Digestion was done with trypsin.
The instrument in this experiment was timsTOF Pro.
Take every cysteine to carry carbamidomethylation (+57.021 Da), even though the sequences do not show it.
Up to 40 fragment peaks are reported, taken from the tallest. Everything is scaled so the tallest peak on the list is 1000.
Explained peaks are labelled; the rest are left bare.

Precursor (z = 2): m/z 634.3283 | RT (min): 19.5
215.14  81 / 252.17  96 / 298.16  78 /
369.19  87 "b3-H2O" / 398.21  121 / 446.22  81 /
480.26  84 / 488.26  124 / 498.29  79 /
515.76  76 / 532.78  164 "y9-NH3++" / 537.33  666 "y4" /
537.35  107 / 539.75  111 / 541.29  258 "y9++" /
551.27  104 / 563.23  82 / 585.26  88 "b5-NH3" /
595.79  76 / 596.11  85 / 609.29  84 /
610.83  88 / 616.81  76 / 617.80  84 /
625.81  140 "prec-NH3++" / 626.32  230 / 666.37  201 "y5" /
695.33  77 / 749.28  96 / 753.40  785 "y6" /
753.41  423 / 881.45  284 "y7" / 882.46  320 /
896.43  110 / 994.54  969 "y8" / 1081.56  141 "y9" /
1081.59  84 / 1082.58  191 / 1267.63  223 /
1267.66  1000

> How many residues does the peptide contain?
The peptide is 10 residues long.

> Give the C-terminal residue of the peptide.
Arginine [R].

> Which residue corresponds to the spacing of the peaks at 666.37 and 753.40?
gap=87.03; residue=serine (S); residue mass=87.03

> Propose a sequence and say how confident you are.
WSLQSEPHKR
Assignment confidence: 99%

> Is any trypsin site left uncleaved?
1 altogether: after K9.

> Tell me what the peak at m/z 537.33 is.
The peak at m/z 537.33 is the ion y4, which here means the last 4 residues (PHKR), charge 1+.

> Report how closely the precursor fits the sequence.
Error -3.8 ppm vs. calculated m/z 634.3307.